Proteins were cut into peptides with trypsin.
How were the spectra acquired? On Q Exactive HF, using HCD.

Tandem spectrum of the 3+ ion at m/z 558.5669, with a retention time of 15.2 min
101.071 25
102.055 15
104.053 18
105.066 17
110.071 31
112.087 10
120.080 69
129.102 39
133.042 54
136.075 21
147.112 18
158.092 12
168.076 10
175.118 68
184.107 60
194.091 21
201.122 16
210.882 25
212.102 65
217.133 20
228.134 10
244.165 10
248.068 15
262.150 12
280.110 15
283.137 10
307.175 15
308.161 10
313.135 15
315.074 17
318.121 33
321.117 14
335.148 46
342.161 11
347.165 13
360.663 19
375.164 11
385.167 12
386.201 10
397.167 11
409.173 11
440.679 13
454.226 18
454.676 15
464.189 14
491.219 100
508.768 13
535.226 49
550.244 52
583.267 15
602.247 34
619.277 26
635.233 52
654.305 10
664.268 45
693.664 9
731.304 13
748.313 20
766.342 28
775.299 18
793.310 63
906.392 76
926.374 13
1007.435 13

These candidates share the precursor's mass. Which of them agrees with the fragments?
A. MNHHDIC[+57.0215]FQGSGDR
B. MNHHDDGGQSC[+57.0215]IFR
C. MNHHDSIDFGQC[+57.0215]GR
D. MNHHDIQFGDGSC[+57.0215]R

Option A, MNHHDIC[+57.0215]FQGSGDR. Matched b and y fragment ions: 11 for A, 3 for B, 3 for C and 7 for D.

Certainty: 0.99
Peaks accounted for: imm. Q (101.071) | imm. M (104.053) | imm. H (110.071) | imm. R-NH3 (112.087) | imm. F (120.080) | imm. C(cam) (133.042) | y1-NH3 (158.092) | y1 (175.118) | b5++ (318.121) | y3 (347.165) | y7-NH3++ (375.164) | b7++ (454.676) | y5 (491.219) | y6-NH3 (602.247) | y6 (619.277) | b5 (635.233) | b11++ (664.268) | b6 (748.313) | y7 (766.342) | y8 (926.374)